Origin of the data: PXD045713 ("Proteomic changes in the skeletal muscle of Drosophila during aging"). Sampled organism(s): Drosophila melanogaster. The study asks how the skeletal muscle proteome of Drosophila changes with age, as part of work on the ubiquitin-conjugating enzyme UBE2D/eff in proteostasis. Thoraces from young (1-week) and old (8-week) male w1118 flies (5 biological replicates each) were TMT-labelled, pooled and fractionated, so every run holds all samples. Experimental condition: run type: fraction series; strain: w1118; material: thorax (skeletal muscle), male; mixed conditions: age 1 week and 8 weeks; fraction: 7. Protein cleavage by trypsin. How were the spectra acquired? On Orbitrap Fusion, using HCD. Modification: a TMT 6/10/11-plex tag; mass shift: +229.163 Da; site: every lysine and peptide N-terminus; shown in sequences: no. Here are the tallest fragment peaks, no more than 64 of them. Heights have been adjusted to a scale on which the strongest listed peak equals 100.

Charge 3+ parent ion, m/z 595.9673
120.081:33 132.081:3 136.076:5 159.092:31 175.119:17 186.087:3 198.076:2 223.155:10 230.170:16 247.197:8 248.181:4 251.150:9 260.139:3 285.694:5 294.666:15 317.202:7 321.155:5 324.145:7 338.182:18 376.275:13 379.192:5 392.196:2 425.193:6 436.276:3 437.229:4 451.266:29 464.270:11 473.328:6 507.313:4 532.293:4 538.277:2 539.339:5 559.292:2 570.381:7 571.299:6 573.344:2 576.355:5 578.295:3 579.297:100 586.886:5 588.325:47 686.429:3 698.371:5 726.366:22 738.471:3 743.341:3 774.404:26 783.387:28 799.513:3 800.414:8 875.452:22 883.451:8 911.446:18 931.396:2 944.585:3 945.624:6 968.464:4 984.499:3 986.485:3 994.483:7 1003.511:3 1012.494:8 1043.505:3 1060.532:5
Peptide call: SFDFGQTWHIYR (almost certain)
Modified residues: only the fixed ones
Elemental formula: C82[13C]4H117N20[15N]O21
Matched intensity: 82%
Backbone bonds with an ion: 11 of 11
From protein: Laminin subunit beta-1 (LanB1, P11046)
Location: 171-182
Organism: Drosophila melanogaster
Measured neutral mass: 1784.880 Da
Matched peaks: 175.119 (y1) | 338.182 (y2) | 451.266 (y3) | 588.325 (y4) | 294.666 (y4²⁺) | 774.404 (y5) | 875.452 (y6) | 1003.511 (y7) | 1060.532 (y8) | 317.202 (b1) | 464.270 (b2) | 579.297 (b3) | 726.366 (b4) | 783.387 (b5) | 911.446 (b6) | 1012.494 (b7) | 321.155 (y2-NH3) | 571.299 (y4-NH3) | 379.192 (y5-NH3²⁺) | 986.485 (y7-NH3) | 1043.505 (y8-NH3) | 994.483 (b7-H2O) | 436.276 (a2) | 698.371 (a4) | 883.451 (a6) | 984.499 (a7) | 186.087 (internal GQ) | 223.155 (internal HI-CO) | 251.150 (internal HI) | 324.145 (internal WH) | 425.193 (internal TWH) | 437.229 (internal WHI) | 538.277 (internal TWHI) | 120.081 (imm. F) | 136.076 (imm. Y) | 159.092 (imm. W) | 230.170 (tag ion)